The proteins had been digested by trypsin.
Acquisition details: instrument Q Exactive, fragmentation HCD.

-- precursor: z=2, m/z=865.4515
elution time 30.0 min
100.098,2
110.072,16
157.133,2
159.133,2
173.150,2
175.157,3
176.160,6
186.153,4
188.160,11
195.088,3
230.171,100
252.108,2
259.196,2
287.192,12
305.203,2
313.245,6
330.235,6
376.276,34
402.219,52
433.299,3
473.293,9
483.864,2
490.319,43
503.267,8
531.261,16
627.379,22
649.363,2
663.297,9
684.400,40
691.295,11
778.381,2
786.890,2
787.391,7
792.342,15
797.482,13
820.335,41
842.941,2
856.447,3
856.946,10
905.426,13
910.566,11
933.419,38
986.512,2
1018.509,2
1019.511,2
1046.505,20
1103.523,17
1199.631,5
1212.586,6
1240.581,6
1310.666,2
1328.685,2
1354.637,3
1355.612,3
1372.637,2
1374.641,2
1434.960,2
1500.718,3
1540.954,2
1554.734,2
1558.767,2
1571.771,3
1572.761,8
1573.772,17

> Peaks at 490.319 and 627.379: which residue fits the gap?
The spacing of 137.060 matches histidine (H), whose residue mass is 137.059.

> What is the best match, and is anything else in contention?
* [TMT6plex]-GDEC[Carbamidomethyl]ELLGHNK[TMT6plex], high

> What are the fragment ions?
110.072 immonium H; 195.088 int. GH; 230.171 tag ion; 252.108 int. HN; 259.196 a1; 287.192 b1; 376.276 y1; 402.219 b2; 473.293 y2-NH3; 490.319 y2; 503.267 a3; 531.261 b3; 627.379 y3; 663.297 a4; 684.400 y4; 691.295 b4; 792.342 a5; 797.482 y5; 820.335 b5; 856.447 p-H2O++; 856.946 p-NH3++; 905.426 a6; 910.566 y6; 933.419 b6; 1018.509 a7; 1019.511 a7 13C; 1046.505 b7; 1103.523 b8; 1199.631 y8; 1212.586 a9; 1240.581 b9; 1310.666 y9-H2O; 1328.685 y9; 1354.637 b10

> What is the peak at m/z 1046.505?
m/z 1046.505 is labelled b7, which refers to the first 7 residues (GDECELL), charge 1+.

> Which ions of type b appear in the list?
b1, b2, b3, b4, b5, b6, b7, b8, b9 and b10.